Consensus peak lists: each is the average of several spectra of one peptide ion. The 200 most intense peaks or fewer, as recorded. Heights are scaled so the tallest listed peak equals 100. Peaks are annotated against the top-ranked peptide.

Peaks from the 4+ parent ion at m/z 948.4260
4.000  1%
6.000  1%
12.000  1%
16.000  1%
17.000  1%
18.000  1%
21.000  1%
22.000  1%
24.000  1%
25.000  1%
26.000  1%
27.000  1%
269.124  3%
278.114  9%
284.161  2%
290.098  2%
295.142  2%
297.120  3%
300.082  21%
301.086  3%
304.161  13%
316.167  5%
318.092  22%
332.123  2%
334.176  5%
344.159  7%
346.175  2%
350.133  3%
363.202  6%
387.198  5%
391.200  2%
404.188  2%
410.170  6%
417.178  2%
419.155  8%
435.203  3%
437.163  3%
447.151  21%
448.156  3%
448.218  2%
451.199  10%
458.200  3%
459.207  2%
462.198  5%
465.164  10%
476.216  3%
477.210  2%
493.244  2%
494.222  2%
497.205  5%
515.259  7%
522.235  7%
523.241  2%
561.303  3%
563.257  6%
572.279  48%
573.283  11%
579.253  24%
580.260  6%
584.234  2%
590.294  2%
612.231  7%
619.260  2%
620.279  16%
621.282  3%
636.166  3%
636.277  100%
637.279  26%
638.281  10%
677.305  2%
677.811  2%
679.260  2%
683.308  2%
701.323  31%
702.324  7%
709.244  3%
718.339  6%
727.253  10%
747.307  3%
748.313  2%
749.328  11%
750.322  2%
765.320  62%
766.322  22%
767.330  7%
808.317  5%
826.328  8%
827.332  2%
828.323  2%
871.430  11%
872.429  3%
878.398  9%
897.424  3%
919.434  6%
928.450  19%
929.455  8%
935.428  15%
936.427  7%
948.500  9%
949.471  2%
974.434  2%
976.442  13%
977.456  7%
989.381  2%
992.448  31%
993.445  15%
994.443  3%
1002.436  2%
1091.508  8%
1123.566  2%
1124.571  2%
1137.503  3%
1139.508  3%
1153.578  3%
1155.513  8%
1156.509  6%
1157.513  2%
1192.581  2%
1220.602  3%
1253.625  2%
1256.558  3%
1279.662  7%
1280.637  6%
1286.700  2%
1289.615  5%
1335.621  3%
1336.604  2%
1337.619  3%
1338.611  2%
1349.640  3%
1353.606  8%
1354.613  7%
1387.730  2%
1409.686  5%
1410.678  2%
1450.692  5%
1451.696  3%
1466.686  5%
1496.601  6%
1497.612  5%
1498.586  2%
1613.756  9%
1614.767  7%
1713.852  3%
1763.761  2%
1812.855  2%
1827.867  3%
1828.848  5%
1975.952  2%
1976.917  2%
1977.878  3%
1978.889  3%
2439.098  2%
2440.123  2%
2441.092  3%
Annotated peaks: 304.161 is y2 +ER, 435.203 is y3 +M, 563.257 is y5 +GA, 620.279 is y6 +G, 749.328 is y7 +E, 919.434 is y9 +GL, 976.442 is y10 +G, 1139.508 is y11 +Y, 1337.619 is y13 +PT, 350.133 is b3 +DSF, 497.205 is b4 +F, 612.231 is b5 +D, 1466.686 is y14-18, 1335.621 is y24-17^2, 332.123 is b3-18, 584.234 is a5, 621.282 is y6 iso1, 750.322 is y7 iso1, 977.456 is y10 iso1, 1338.611 is y13 iso1
Suggested sequence: DSFFDVYTEC(+57.02)RTLC(+57.02)VVQEGFPTYGGLEGGAMER 0.90
Calculated mass: 3789.6749 Da
Backbone bonds with an ion: 12 of 32
Species: Escherichia coli

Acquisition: Derived from Escherichia coli. Fragmentation was done with HCD.